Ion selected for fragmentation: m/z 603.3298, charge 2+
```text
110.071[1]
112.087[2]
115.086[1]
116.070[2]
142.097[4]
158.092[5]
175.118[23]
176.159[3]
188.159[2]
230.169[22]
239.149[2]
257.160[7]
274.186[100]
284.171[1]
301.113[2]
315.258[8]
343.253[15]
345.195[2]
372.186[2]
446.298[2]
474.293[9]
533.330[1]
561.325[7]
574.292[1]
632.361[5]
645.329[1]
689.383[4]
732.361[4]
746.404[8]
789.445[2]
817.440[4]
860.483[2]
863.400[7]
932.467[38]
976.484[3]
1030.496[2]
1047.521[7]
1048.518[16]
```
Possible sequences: {"[+229.1629]-LMSAGGADVR": "confident, 99%"}
Modifications: a TMT 6/10/11-plex tag on the N-terminus; Cleavages seen: 9 of 9; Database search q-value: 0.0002; Protein: Uncharacterized protein (NEMVEDRAFT_v1g171362, A7SJR5); Protein positions: 369-378; Taxon: Nematostella vectensis
Annotated peaks:
- y2, 274.186
- b8, 932.467
- y1, 175.118
- tag ion, 230.169
- b1, 343.253
- b2, 474.293
- a1, 315.258
- b6, 746.404
- b3, 561.325
- y9, 863.400
- y2-17, 257.160
- b4, 632.361
- y1-17, 158.092
- y8, 732.361
- b7, 817.440
- b5, 689.383
- imm. R-17, 112.087
- a7, 789.445
- y3-17, 372.186
- a2, 446.298
- internal GGAD, 301.113
- y6, 574.292
- y7, 645.329
- a3, 533.330

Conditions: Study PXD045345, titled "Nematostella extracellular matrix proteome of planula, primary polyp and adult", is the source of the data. Sample species: Nematostella vectensis. Conditions of this sample: material: decellularized mesoglea (extracellular matrix). The digestion used trypsin. What were the spectra measured on? Q Exactive.